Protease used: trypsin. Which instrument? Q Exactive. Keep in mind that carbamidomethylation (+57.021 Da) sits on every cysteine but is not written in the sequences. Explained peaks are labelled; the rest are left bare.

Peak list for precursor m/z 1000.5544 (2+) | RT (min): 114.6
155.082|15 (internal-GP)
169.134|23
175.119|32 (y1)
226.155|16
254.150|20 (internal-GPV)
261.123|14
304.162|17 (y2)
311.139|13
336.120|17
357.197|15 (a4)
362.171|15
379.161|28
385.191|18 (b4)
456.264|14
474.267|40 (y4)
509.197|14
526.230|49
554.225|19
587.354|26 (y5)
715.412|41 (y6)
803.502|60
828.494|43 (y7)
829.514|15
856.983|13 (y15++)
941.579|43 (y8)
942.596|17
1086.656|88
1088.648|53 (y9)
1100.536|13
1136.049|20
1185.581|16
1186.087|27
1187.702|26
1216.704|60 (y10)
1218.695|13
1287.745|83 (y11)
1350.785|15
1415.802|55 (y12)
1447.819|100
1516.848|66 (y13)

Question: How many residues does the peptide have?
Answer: Number of residues: 18.

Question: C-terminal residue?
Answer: Arginine, written R.

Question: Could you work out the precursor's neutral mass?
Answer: First m/z − 1.00728, then × 2: 1999.094 Da.

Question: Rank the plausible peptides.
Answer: {"VMGPVTQAQFLLQLGIER": 0.99}

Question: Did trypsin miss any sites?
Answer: Zero.